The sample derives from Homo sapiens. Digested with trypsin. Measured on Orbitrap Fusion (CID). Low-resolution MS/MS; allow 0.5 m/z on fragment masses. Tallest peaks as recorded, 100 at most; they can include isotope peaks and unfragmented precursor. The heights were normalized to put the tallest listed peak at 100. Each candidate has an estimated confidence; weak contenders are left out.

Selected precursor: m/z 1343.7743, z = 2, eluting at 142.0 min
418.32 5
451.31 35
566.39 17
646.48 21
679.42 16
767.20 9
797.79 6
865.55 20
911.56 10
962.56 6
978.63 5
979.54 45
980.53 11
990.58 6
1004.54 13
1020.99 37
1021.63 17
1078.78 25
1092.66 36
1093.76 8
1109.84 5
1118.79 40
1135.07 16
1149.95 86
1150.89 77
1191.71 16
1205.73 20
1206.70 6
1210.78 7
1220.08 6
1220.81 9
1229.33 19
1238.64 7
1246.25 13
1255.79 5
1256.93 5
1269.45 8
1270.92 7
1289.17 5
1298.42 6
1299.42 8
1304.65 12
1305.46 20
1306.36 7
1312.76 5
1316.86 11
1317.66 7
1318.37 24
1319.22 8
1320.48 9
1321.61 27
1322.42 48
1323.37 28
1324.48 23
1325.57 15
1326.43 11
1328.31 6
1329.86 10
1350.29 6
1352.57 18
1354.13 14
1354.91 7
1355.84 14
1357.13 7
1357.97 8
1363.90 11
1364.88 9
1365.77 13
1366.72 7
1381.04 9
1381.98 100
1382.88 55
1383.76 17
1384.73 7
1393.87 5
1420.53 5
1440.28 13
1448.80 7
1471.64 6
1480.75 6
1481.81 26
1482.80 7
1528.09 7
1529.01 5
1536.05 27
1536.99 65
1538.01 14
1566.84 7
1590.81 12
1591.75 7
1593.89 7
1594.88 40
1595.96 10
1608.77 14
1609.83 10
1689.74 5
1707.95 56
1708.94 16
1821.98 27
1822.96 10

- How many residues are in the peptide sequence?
  14 residues long.

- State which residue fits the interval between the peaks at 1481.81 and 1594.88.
  gap=113.07; residue=leucine or isoleucine (L/I); residue mass=113.08

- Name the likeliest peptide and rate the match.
  (+304.21)-ILDK(+304.21)C(+57.02)NEIINWLDK(+304.21) [0.99]

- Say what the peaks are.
  451.31 → y1
566.39 → y2
679.42 → y3
865.55 → y4
979.54 → y5
1092.66 → y6
1205.73 → y7
1448.80 → y9
1608.77 → y10
1020.99 → y11²⁺
1135.07 → y13²⁺
418.32 → b1
646.48 → b3
1078.78 → b4
1238.64 → b5
1481.81 → b7
1594.88 → b8
1707.95 → b9
1821.98 → b10
911.56 → b10²⁺
1004.54 → b11²⁺
1118.79 → b13²⁺
962.56 → y5-NH3
1590.81 → y10-H2O
1220.81 → b5-H2O
1210.78 → a5
1566.84 → a8
980.53 → y5 M+1
1093.76 → y6 M+1
1206.70 → y7 M+1
1482.80 → b7 M+1
1595.96 → b8 M+1
1609.83 → y10 M+1
1708.94 → b9 M+1
1822.96 → b10 M+1

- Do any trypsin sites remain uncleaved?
  1, on the C-terminal side of K4.

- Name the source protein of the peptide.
  Heat shock cognate 71 kDa protein (HSPA8, P11142), residues 570 to 583.